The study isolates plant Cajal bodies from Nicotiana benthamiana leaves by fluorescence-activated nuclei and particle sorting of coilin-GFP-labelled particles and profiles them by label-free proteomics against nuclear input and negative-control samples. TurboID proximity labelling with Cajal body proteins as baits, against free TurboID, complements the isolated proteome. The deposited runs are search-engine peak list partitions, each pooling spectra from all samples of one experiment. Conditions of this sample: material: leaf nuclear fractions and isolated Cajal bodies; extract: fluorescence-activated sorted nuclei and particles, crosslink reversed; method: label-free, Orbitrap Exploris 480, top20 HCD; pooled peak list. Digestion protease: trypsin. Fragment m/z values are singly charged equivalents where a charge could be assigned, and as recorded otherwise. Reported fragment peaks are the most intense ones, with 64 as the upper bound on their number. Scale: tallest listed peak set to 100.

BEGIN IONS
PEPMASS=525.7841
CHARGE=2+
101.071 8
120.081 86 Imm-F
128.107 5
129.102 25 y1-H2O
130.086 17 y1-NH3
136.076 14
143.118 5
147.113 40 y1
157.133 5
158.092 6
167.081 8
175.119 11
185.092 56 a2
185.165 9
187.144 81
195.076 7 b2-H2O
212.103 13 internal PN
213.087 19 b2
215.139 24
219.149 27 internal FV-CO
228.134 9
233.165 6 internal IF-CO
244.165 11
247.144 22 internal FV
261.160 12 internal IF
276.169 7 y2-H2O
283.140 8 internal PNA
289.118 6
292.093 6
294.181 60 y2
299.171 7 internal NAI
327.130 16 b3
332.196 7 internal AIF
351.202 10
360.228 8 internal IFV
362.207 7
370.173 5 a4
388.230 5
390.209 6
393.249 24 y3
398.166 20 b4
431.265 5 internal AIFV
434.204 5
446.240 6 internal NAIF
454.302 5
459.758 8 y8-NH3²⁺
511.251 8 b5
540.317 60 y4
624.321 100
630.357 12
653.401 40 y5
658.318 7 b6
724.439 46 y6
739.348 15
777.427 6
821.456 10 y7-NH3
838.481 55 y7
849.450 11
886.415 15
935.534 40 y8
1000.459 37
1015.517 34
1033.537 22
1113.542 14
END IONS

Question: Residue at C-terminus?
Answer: Lysine, K.

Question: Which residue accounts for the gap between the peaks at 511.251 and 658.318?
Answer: For a gap of 147.067, the match is phenylalanine (F), with residue mass 147.068.

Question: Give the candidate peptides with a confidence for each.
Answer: DPNAIFVFK
Certainty: 99%
Runners-up: n/a